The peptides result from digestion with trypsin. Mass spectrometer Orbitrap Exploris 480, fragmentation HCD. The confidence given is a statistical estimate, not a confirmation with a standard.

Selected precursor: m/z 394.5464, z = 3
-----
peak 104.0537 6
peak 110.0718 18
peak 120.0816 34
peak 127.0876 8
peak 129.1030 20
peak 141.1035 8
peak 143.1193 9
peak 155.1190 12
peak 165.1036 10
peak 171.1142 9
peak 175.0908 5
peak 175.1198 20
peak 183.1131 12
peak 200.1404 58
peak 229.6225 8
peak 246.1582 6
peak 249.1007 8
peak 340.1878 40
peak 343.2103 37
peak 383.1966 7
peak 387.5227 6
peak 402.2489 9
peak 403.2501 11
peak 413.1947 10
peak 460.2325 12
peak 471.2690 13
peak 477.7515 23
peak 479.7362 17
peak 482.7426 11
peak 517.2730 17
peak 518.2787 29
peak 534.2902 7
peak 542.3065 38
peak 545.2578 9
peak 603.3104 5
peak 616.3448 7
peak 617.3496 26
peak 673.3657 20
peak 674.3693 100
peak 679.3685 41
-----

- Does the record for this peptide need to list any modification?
  Negative.

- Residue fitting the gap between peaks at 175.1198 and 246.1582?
  For a gap of 71.0384, the match is alanine (A), with residue mass 71.0371.

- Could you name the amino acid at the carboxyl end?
  That is arginine (R).

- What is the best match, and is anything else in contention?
  NIFQHAQPAR (99%)

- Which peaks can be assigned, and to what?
  - imm(H), 110.0718
- imm(F), 120.0816
- y1, 175.1198
- a2, 200.1404
- y2, 246.1582
- y6²⁺, 340.1878
- y3, 343.2103
- internal FQH, 413.1947
- b8-NH3²⁺, 460.2325
- y4, 471.2690
- y8²⁺, 477.7515
- y9²⁺, 534.2902
- y5, 542.3065
- y6, 679.3685

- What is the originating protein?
  2-amino-3,7-dideoxy-D-threo-hept-6-ulosonate synthase (C3Y92_17720, A0A4P6HNZ3, Solidesulfovibrio carbinolicus), residues 232 to 241.